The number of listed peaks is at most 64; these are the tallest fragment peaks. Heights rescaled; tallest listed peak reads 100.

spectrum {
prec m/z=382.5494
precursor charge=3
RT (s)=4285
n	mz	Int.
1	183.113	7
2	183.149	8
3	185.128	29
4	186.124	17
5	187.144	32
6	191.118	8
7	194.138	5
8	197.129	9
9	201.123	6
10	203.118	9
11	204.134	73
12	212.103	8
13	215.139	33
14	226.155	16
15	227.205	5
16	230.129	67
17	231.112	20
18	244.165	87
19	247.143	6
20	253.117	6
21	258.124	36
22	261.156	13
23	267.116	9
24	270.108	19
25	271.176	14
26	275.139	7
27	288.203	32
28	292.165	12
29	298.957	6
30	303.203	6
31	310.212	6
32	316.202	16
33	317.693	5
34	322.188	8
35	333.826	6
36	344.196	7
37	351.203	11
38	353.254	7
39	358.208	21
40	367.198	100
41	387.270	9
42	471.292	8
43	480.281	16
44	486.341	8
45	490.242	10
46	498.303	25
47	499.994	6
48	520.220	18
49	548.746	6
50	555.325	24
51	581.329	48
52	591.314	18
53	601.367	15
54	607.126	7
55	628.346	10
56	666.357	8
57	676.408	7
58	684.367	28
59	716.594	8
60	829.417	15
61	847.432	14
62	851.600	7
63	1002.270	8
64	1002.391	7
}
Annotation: 288.20 [y2 +IR], 387.27 [y3 +V], 194.14 [y3++], 498.30 [y4 +E[-18.0106]], 555.33 [y5 +G], 684.37 [y6 +E], 847.43 [y7 +Y], 591.31 [b5], 271.18 [y2-NH3], 666.36 [y6-H2O], 829.42 [y7-H2O]
Peptide call: GIKYEGE[-18.0106]VIR [90%]
Modifications: dehydration on E7
Elemental formula: C52H84N14O15
Monoisotopic mass: 1144.6241 Da
Matched intensity: 17%
From protein: Large ribosomal subunit protein uL6 (rplF, Q8KAI6)
Order not shown by the fragments: G1-K3, I9-R10

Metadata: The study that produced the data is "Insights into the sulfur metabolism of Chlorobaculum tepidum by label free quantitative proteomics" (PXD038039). Sample from Chlorobaculum tepidum TLS. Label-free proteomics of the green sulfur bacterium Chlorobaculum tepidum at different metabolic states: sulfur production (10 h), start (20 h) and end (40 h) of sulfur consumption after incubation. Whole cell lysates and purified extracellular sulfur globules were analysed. Proteins were digested with trypsin. Spectra were acquired by HCD fragmentation.